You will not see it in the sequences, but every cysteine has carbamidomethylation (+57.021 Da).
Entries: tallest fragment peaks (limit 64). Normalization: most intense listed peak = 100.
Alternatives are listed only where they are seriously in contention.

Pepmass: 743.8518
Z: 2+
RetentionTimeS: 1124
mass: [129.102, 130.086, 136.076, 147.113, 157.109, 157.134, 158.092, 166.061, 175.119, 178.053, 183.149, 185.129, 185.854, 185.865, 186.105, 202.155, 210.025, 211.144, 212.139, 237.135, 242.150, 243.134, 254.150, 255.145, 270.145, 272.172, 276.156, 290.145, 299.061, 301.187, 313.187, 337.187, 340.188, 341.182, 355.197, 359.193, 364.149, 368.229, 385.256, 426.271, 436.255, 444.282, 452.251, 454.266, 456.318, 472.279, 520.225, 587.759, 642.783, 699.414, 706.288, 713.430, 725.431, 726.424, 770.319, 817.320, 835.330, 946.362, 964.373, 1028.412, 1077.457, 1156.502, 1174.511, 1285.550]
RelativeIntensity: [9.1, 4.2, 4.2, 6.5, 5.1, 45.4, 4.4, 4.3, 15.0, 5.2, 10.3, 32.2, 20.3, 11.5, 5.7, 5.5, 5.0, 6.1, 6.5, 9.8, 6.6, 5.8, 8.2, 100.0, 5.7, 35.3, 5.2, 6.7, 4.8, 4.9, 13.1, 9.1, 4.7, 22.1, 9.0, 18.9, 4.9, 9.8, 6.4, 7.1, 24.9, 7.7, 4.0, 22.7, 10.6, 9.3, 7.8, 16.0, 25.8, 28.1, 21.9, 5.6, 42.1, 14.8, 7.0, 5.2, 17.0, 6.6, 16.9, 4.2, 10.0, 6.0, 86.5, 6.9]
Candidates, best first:
1. ALQPLEEGEDEEK 0.99
Modified residues: none
Elemental formula: C62H99N15O27
Share of listed intensity explained: 38%
Cleavages seen: 9 of 12
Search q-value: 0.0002
Measured neutral mass: 1485.689 Da
Stretches of unproven order: A1-L2, G8-E9, D10-E11
What each peak is: y1-H2O 129.102, y1-NH3 130.086, y1 147.113, a2 157.134, b2 185.129, y2 276.156, b3 313.187, int(PLE) 340.188, y4 520.225, y10++ 587.759, y11-H2O++ 642.783, y6 706.288, y7-H2O 817.320, y7 835.330, y8-H2O 946.362, y8 964.373, y9 1077.457, y10-H2O 1156.502, y10 1174.511, y11-NH3 1285.550

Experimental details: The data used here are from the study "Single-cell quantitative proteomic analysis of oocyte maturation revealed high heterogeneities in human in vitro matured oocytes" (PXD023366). The sample was sourced from Homo sapiens. Recorded for this sample: material: oocyte (single cell); time: metaphase II; treatment: in vitro maturation. The proteins were cleaved with trypsin. Acquisition: HCD on Q Exactive HF.